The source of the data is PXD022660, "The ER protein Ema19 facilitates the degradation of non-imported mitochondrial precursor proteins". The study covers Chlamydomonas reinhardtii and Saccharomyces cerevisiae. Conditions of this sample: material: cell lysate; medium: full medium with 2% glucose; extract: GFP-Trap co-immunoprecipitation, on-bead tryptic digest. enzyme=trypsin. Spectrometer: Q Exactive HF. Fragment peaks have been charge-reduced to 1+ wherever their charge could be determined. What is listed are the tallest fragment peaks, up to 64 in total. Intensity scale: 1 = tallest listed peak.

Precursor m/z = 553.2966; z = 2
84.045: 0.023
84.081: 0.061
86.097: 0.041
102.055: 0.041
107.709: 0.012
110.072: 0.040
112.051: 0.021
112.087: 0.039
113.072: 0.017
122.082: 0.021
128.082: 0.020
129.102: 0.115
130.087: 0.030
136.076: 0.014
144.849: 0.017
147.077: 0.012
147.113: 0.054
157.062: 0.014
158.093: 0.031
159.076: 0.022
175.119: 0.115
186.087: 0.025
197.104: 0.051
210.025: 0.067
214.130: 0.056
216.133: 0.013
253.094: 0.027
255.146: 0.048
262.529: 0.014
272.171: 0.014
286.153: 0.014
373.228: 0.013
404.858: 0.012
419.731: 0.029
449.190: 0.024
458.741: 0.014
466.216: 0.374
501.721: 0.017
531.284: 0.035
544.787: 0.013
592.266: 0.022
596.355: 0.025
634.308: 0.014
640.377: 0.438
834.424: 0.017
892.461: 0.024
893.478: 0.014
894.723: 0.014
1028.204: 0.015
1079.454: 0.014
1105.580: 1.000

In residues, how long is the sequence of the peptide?
A total of 10 residues.

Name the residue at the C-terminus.
Arginine [R].

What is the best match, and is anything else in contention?
GRHDPAVTPR - confident, 99%

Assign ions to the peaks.
110.072 is immonium H | 112.087 is immonium R-NH3 | 158.093 is y1-NH3+ | 175.119 is y1+ | 197.104 is b2-NH3+ | 214.130 is b2+ | 255.146 is y2-NH3+ | 272.171 is y2+ | 449.190 is b4-NH3+ | 466.216 is b4+ | 544.787 is parent-NH3++ | 634.308 is b6+ | 640.377 is y6+ | 834.424 is b8+ | 892.461 is y8+ | 1105.580 is parent+